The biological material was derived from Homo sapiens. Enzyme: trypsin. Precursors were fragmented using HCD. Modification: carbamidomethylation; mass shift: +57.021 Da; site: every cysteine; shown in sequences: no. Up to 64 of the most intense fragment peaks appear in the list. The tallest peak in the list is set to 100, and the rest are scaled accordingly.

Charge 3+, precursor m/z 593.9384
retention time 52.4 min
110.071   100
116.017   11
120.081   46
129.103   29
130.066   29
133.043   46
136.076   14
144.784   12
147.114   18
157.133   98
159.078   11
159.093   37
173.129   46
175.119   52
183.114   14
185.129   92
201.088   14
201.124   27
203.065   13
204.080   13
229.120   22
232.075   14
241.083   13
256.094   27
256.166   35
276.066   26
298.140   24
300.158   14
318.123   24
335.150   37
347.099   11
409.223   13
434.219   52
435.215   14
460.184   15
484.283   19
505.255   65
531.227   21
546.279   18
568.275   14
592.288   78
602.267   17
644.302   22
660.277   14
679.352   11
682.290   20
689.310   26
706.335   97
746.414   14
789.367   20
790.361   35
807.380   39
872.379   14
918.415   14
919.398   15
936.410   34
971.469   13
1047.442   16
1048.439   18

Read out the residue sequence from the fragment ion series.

For precursor m/z 593.9384 and charge 3+: neutral mass 1778.793 Da.

Reading from the C-terminal end, the y series starts at water plus a proton (19.018):
y1 175.119: +156.101 = R
y2 335.150: +160.031 = C(+57.02)
y3 434.219: +99.069 = V
y4 505.255: +71.036 = A
y5 592.288: +87.033 = S
y6 706.335: +114.047 = N
y7 807.380: +101.045 = T
y8 936.410: +129.030 = E
From the last y ion up to MH+: 843.39 = an unread stretch

With a proton (1.007) as the starting point, the b ladder from the N-terminus reads:
b2 185.129: +184.122 = a gap that could be A + L/I
b3 256.166: +71.037 = A
b5 484.283: +228.117 = a gap that could be D + L/I, or E + V
b6 644.302: +160.019 = C(+57.02)

Given the precursor mass, the b ion at 644.302 and the y ion at 936.410 break bonds that are 200.10 apart: a gap that could be A + E

These steps get as far as [gap 184.122]A[gap 228.117]C[gap 200.10]ETNSAVCR, leaving the gaps open.

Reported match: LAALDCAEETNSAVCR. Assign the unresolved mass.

LA accounts for the 184.122 gap (calc. 184.121).
LD accounts for the 228.117 gap (calc. 228.111).
AE accounts for the 200.10 gap (calc. 200.080).
Peptide mass: 1778.793 Da (calculated).

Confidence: 0.99
Annotated peaks:
133.043 immonium C(cam)
157.133 a2+
159.078 int. SA
175.119 y1+
185.129 b2+
201.088 int. AE
201.124 int. LD-CO
204.080 int. CA-CO
229.120 int. LD
232.075 int. CA
256.166 b3+
276.066 int. DC
300.158 int. ALD
318.123 y2-NH3+
335.150 y2+
434.219 y3+
460.184 int. ALDC
484.283 b5+
505.255 y4+
592.288 y5+
644.302 b6+
689.310 y6-NH3+
706.335 y6+
789.367 y7-H2O+
790.361 y7-NH3+
807.380 y7+
918.415 y8-H2O+
919.398 y8-NH3+
936.410 y8+
1047.442 y9-H2O+
1048.439 y9-NH3+